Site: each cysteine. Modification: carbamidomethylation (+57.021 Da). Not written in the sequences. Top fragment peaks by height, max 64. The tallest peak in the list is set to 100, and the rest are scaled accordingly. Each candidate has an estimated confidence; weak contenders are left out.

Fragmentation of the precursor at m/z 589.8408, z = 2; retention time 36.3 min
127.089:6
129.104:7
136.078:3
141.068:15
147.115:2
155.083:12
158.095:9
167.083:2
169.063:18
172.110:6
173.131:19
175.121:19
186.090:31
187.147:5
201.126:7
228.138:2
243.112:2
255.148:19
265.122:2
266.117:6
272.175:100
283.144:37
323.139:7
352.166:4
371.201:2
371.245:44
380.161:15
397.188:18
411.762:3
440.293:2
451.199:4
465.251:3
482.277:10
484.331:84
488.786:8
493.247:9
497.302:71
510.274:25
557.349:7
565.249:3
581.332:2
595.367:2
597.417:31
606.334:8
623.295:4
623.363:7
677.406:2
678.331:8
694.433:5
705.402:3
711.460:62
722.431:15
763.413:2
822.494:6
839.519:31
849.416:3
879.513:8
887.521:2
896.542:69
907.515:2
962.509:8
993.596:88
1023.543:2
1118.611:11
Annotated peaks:
- 175.121: y1
- 272.175: y2
- 371.245: y3
- 484.331: y4
- 597.417: y5
- 711.460: y6
- 839.519: y7
- 896.542: y8
- 993.596: y9
- 497.302: y9^2
- 186.090: b2
- 283.144: b3
- 907.515: b9
- 694.433: y6-17
- 822.494: y7-17
- 879.513: y8-17
- 488.786: y9-17^2
- 169.063: b2-17
- 266.117: b3-17
- 323.139: b4-17
- 451.199: b5-17
- 565.249: b6-17
- 678.331: b7-17
- 158.095: a2
- 255.148: a3
- 581.332: precursor-17^2
- 127.089: int. PG-28
- 155.083: int. PG
- 228.138: int. NI
- 243.112: int. QN
- 397.188: int. NPGQ
- 440.293: int. NILV
- 510.274: int. PGQNI
- 623.363: int. PGQNIL
Likeliest peptide: ANPGQNILVPR
Confidence: 0.99
Not ruled out: none
Molecular formula: C51H87N17O15 | Calculated mass: 1177.6568 Da | Error: +8.7 ppm | Bonds covered: 9 of 10

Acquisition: Source organism: Homo sapiens. Fragmentation technique: HCD.